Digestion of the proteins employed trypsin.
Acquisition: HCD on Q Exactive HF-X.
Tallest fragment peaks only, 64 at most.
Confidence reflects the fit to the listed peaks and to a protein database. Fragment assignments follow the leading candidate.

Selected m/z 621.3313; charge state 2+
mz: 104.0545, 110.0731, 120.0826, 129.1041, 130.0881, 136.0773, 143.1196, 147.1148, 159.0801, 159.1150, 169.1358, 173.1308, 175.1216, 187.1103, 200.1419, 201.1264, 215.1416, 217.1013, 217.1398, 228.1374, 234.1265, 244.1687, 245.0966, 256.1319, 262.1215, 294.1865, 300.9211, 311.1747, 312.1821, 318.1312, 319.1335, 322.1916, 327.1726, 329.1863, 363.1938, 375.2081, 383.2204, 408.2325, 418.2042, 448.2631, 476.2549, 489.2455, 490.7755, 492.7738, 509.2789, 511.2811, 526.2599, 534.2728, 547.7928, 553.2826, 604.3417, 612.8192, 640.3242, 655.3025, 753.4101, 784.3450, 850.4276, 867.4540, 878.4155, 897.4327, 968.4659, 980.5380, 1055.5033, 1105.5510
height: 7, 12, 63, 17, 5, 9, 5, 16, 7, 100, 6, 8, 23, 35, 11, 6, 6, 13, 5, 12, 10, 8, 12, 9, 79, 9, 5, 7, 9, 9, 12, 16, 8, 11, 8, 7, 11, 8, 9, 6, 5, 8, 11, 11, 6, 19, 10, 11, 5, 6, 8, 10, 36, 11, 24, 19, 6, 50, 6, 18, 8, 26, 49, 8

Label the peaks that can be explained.
- 175.1216: y1 +R
- 312.1821: y2 +H
- 383.2204: y3 +A
- 511.2811: y4 +Q
- 640.3242: y5 +E
- 753.4101: y6 +L
- 867.4540: y7 +N
- 980.5380: y8 +I
- 490.7755: y8^2
- 547.7928: y9^2 +N
- 262.1215: b2 +FN
- 375.2081: b3 +I
- 489.2455: b4 +N
- 534.2728: b9^2
- 850.4276: y7-NH3
- 245.0966: b2-NH3
- 234.1265: a2
- 612.8192: precursor-NH3^2
- 200.1419: internal NI-CO
- 228.1374: internal NI
- 110.0731: imm H
- 120.0826: imm F

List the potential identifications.
FNINLEQAHR
Certainty: 99%
Probably mixed in: SVSALEEYTDK, 2+, precursor 621.31. Ions: y1 147.1148, b2 187.1103, y3 363.1938, y4 526.2599, y5 655.3025, y6 784.3450, y7 897.4327, y8 968.4659, y9 1055.5033